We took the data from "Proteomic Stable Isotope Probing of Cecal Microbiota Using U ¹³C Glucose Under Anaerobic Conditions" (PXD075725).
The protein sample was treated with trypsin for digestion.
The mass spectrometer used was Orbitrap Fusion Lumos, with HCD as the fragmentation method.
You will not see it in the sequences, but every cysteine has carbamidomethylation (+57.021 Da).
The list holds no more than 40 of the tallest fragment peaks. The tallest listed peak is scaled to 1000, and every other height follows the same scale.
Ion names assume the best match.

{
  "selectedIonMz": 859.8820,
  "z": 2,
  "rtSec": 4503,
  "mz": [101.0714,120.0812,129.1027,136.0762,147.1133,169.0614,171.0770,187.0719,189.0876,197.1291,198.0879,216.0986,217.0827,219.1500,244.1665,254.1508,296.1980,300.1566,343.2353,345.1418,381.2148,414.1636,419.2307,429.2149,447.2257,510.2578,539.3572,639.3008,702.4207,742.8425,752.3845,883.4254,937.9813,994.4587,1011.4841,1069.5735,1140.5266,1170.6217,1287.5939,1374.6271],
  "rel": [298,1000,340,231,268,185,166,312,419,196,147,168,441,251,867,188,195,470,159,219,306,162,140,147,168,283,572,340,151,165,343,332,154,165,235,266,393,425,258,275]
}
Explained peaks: y(1) 147.1133; y(3) 381.2148; y(4) 510.2578; y(5) 639.3008; y(6) 752.3845; y(7) 883.4254; y(8) 1011.4841; y(9) 1140.5266; y(10) 1287.5939; y(11) 1374.6271; b(2) 217.0827; b(3) 345.1418; y(1)-H2O 129.1027; y(8)-NH3 994.4587; y(12)-H2O^2+ 742.8425; b(4)-H2O 414.1636; a(2) 189.0876; internal QS-H2O 198.0879; internal QS 216.0986; imm(Q) 101.0714; imm(F) 120.0812
Proposed peptides:
* SEQSFEQMLEESFK: 99%
Calculated monoisotopic mass: 1717.7505 Da
Precursor error: -0.6 ppm
Matched intensity: 56%
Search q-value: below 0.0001
Residues whose order the peaks leave open: S1-E2, S12-F13
Further peaks fit a co-eluting peptide: EGIFVTGFYYPVVPK (2+, m/z 858.46): b(2) 187.0719; y(2) 244.1665; b(3) 300.1566; y(3) 343.2353; b(4) 447.2257; y(5) 539.3572; y(6) 702.4207; y(9) 1069.5735; y(10) 1170.6217